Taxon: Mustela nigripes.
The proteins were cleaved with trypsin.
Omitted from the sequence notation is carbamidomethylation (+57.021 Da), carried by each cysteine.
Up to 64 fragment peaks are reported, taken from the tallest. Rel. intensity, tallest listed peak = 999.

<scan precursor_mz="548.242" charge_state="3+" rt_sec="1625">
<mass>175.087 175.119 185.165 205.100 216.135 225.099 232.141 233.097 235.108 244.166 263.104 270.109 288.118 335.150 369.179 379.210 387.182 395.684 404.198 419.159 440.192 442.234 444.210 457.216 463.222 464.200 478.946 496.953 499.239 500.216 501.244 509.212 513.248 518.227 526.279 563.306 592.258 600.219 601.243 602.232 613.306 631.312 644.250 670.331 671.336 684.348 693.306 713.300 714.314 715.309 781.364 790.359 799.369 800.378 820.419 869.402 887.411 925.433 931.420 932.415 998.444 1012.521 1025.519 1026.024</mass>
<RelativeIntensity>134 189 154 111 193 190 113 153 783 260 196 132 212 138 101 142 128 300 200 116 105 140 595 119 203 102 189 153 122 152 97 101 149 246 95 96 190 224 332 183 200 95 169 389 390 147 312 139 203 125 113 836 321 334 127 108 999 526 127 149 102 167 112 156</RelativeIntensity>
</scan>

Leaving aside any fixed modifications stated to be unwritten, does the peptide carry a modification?
No, there is none to report.

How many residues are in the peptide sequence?
Peptide length = 14 residues.

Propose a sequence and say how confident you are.
SHNTCIMEGSFFGR
Conf.: almost certain, 99%

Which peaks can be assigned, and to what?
{"175.119": "y1", "232.141": "y2", "379.210": "y3", "526.279": "y4", "613.306": "y5", "670.331": "y6", "799.369": "y7", "225.099": "b2", "440.192": "b4", "600.219": "b5", "713.300": "b6", "781.364": "y7-H2O", "513.248": "y9-H2O++"}